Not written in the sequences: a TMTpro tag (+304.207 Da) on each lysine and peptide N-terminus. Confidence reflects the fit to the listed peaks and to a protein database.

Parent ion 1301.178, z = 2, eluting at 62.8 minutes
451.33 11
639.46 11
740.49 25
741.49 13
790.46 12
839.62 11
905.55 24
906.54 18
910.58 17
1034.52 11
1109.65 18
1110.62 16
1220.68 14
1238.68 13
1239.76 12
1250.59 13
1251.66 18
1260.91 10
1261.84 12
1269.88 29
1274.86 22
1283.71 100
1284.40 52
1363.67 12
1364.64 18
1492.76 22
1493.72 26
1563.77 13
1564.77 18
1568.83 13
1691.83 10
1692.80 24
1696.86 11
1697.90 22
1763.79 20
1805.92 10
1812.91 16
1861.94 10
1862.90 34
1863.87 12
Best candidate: WEAVDESELEAQAVTTSK - 99%
Mods: only the fixed ones
Matched intensity: 37%
Bond coverage: 12 of 17
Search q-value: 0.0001
Protein: U2 snRNP-associated SURP motif-containing protein (U2SURP, O15042)
Neutral mass: 2600.341 Da
Residues the ladder does not order: W1-V4, S7-E8, T16-S17
Matched peaks:
mz,ion
740.49,y4
905.55,b5
1492.76,b10
1109.65,y8
910.58,y6
1220.68,y9-H2O
741.49,y4 isotope
1250.59,b8
1238.68,y9
1563.77,b11
1239.76,y9 isotope
790.46,b4
1363.67,b9
451.33,y1
639.46,y3
839.62,y5
1696.86,y13
1034.52,b6
1861.94,b14
1691.83,b12

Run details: Source species: Homo sapiens. Recorded for this sample: strain: HEK293T; material: cultured cells; extract: AHA-labelled newly synthesized proteins, streptavidin enrichment. enzyme=trypsin. Instrument: Orbitrap Fusion Lumos, CID. Fragment masses are of low resolution, good to about 0.5 m/z.